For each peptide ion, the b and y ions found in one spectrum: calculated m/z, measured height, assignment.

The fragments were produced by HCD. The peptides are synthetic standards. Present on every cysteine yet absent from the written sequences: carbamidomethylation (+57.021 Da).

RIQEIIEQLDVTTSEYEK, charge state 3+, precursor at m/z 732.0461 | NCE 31
147.1128	100	y1
276.1554	23	y2
320.6925	6	b5++
377.2345	9	b6++
398.2510	4	b3
439.2187	31	y3
441.7558	14	b7++
505.7851	6	b8++
527.2936	36	b4
562.3271	1	b9++
568.2613	28	y4
640.3777	61	b5
655.2933	16	y5
753.4617	71	b6
756.3410	19	y6
857.3887	77	y7
882.5043	55	b7
956.4571	29	y8
1010.5629	34	b8
1071.4840	36	y9
1123.6470	1	b9
1184.5681	16	y10
1238.6740	15	b10
1312.6267	1	y11
1554.7534	1	y13

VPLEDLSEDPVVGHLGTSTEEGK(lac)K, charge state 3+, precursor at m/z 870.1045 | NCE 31
147.1128	32	y1
197.1284	99	b2
310.2125	26	b3
347.2289	15	y2
404.2504	46	y3
439.2551	30	b4
533.2930	22	y4
554.2820	25	b5
629.8173	12	y11++
658.3281	48	y12++
662.3356	19	y5
667.3661	11	b6
707.8622	34	y13++
744.3724	25	b14++
754.3981	16	b7
757.3965	7	y14++
763.3832	5	y6
800.9145	3	b15++
805.9229	100	y15++
829.4252	6	b16++
850.4153	26	y7
863.4363	22	y16++
923.4651	5	b18++
927.9576	19	y17++
951.4630	20	y8
971.4736	56	y18++
998.4677	63	b9
1008.4844	93	y9
1028.0156	32	y19++
1085.5292	53	y20++
1095.5204	8	b10
1121.5685	54	y10
1131.5422	1	b22++
1150.0504	39	y21++
1194.5889	20	b11
1206.5924	55	y22++
1255.1189	8	y23++
1258.6273	16	y11
1293.6572	5	b12
1315.6488	50	y12
1350.6787	16	b13
1414.7173	11	y13
1610.8384	9	y15
1725.8654	4	y16
1854.9080	2	y17

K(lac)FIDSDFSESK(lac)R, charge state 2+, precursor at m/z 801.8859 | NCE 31
175.1190	100	y1
348.1918	87	b2
375.2350	10	y2
461.2758	22	b3
462.2671	21	y3
463.2187	11	b7++
514.2382	2	y8++
591.3097	9	y4
628.2937	4	y10++
678.3417	25	y5
778.3618	14	b6
825.4101	54	y6
940.4371	8	y7
1012.4622	2	b8
1027.4691	50	y8
1142.4960	76	y9
1228.5369	12	b10
1255.5801	62	y10
1402.6486	10	y11
1428.6530	1	b11